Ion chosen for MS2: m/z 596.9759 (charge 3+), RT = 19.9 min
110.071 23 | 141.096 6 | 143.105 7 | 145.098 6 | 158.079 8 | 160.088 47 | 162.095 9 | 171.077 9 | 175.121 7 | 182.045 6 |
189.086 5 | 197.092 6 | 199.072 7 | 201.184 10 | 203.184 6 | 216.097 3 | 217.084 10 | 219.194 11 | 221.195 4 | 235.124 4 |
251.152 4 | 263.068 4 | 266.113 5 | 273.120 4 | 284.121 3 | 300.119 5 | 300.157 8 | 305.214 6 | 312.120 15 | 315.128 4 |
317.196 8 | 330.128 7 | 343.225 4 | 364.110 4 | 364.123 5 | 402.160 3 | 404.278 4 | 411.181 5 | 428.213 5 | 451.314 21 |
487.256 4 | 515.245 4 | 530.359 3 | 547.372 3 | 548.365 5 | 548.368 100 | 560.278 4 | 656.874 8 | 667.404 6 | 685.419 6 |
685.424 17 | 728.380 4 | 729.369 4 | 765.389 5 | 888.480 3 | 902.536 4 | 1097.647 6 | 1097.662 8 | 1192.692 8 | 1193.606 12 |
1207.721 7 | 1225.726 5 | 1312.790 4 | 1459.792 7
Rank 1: [+42.0106]-ATDM[+15.9949]SQGELIHPK[+304.2054] [99%]
Calculated mass: 1787.9031 Da
Bond coverage: 7 of 12
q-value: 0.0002
From protein: Heterochromatin protein 1-binding protein 3 (Hp1bp3, Q3TEA8)
Location: 2-14
Protein's organism: Mus musculus
Observed mass: 1787.906 Da
Labelled peaks: y1 +K[+304.2054] (451.314); y2 +P (548.368); y3 +H (685.424); y3 2+ (343.225); y7 (1097.662); y8 +Q (1225.726); y9 2+ +S (656.874); y10 +M[+15.9949] (1459.792); b3 +[+42.0106]-ATD (330.128); y2-H2O (530.359); y8-H2O (1207.721); b2-H2O (197.092); b3-H2O (312.120); int SQ (216.097); int IH (251.152); int DM[+15.9949] (263.068); int SQG (273.120); int QGE (315.128); int SQGE (402.160); int QGEL (428.213); imm(H) (110.071); tag ion (305.214)

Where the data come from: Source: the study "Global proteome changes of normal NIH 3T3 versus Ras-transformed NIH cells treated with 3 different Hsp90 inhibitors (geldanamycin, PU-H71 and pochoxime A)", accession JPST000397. The sample comes from Mus musculus. Recorded for this sample: material: cultured fibroblast cells; time: 24 h treatment; medium: DMEM with 10% fetal bovine serum; mixed in run: normal NIH-3T3 and Ras-transformed NIH-3T3 cells treated with vehicle (DMSO), geldanamycin, PU-H71 or pochoxime A. The digest was prepared with trypsin. Spectrometer: TripleTOF 5600.